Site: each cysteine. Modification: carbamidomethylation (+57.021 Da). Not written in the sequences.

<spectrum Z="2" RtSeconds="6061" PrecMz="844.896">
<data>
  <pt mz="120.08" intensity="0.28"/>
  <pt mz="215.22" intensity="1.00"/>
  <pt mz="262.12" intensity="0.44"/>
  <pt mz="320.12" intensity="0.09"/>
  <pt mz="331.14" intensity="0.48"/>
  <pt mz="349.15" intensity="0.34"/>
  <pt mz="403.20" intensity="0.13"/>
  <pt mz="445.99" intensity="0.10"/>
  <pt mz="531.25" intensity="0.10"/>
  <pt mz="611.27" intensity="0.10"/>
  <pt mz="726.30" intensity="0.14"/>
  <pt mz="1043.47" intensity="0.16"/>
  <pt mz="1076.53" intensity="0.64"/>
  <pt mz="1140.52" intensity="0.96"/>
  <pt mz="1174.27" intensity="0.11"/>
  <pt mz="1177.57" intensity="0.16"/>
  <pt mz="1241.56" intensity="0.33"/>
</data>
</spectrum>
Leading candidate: FNSVTPGFIDTDM[+15.9949]TK (high)
Mods: oxidation on M13 | Chemical formula: C74H113N17O26S | Calculated mass: 1687.7763 Da | Matched intensity: 77% | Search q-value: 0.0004 | Observed mass: 1687.777 Da
Explained peaks:
ion	m/z
y5	611.27
y6	726.30
y9	1043.47
y10	1140.52
y11	1241.56
b2	262.12
b3	349.15
y10-CH4SO	1076.53
y11-CH4SO	1177.57
b3-H2O	331.14
b5-H2O	531.25
int. TPGF	403.20
imm F	120.08

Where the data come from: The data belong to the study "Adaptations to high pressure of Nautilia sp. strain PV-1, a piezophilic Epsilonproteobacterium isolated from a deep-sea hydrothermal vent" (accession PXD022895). The sample was taken from Nautilia sp. PV-1. Digestion was done with trypsin. The spectra were recorded on Q Exactive HF.